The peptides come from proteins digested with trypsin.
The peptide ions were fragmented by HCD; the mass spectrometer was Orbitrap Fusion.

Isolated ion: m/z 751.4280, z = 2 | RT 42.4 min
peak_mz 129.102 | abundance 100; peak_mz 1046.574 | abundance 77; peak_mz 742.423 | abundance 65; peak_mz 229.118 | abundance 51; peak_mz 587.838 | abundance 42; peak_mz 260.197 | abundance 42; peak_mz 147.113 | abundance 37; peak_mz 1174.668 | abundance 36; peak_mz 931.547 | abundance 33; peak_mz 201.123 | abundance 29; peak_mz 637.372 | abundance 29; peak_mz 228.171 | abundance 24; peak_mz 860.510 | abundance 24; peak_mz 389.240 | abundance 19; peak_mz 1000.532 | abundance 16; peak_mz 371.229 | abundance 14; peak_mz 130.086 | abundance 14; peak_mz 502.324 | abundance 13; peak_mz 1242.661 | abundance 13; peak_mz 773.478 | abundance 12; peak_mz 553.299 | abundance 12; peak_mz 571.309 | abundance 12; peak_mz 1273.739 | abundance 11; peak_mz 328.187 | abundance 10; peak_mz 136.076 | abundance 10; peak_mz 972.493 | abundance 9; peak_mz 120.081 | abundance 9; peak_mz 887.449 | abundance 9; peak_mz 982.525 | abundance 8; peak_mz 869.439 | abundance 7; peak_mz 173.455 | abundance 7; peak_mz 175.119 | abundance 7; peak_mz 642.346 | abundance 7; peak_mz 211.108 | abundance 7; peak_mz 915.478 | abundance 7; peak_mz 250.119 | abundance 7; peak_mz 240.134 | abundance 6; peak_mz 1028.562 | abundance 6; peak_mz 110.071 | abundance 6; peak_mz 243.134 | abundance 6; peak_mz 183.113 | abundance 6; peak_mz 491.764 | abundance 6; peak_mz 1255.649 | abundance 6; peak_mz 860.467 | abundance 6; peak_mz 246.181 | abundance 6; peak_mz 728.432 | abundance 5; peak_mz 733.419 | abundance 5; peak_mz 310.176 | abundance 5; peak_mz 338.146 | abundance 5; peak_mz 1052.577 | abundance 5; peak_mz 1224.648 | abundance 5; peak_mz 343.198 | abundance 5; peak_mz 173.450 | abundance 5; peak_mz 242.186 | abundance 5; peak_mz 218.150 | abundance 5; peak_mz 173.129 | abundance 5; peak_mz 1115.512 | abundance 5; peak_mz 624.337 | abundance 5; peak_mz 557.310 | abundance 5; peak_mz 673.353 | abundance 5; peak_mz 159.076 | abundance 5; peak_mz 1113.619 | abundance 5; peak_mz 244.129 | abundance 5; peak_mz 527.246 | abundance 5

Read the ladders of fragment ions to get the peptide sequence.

The 2+ precursor ion, m/z 751.4280, has neutral mass 1500.841 Da.

y series (read from the C-terminus; start 19.018, water plus a proton):
y1 147.113: +128.095 = K
y2 260.197: +113.084 = L/I
y3 389.240: +129.043 = E
y4 502.324: +113.084 = L/I
y ion 773.478: +271.154 = a stretch that the mass alone does not identify
y ion 860.510: +87.032 = S
y ion 931.547: +71.037 = A
y ion 1046.574: +115.027 = D
y ion 1174.668: +128.094 = K
y ion 1273.739: +99.071 = V
Beyond the last y ion, up to the whole peptide (MH+): 228.11 = possibly D + L/I, or E + V, or M + P

We read the b series from the N-terminus, starting from a proton (1.007):
b2 229.118: +228.111 = possibly D + L/I, or E + V, or M + P
b3 328.187: +99.069 = V
b5 571.309: +243.122 = possibly D + K, or R + S
b6 642.346: +71.037 = A
b ion 887.449: +245.103 = possibly M + N
b ion 1000.532: +113.083 = L/I
b ion 1113.619: +113.087 = L/I
b ion 1242.661: +129.042 = E
Delta mass, final b ion to full peptide (MH+ minus water): 241.18 = possibly K + L/I

From b 887.449, y 773.478 and the neutral mass: 158.07 = possibly A + S, or G + T

These singly charged ions give only part of the sequence: <228.111>VKDAS<158.07>LLELK. L = Leu or Ile.

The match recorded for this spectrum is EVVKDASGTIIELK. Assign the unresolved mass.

228.111: EV, 228.111 by calculation
158.07: GT, 158.069 by calculation
The peptide's calculated mass is 1500.840 Da.

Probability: 99%
Peak identities: 129.102: y1-H2O, 130.086: y1-NH3, 147.113: y1, 159.076: internal AS, 201.123: a2, 211.108: b2-H2O, 228.171: internal VK, 229.118: b2, 242.186: y2-H2O, 243.134: internal IE, 244.129: internal KD, 260.197: y2, 310.176: b3-H2O, 328.187: b3, 343.198: internal VKD, 371.229: y3-H2O, 389.240: y3, 491.764: b10-H2O++, 502.324: y4, 553.299: b5-H2O, 557.310: b11++, 571.309: b5, 587.838: y11++, 624.337: b6-H2O, 637.372: y12++, 642.346: b6, 742.423: precursor-H2O++, 773.478: y7, 860.510: y8, 869.439: b9-H2O, 887.449: b9, 931.547: y9, 982.525: b10-H2O, 1000.532: b10, 1028.562: y10-H2O, 1046.574: y10, 1113.619: b11, 1174.668: y11, 1224.648: b12-H2O, 1242.661: b12, 1273.739: y12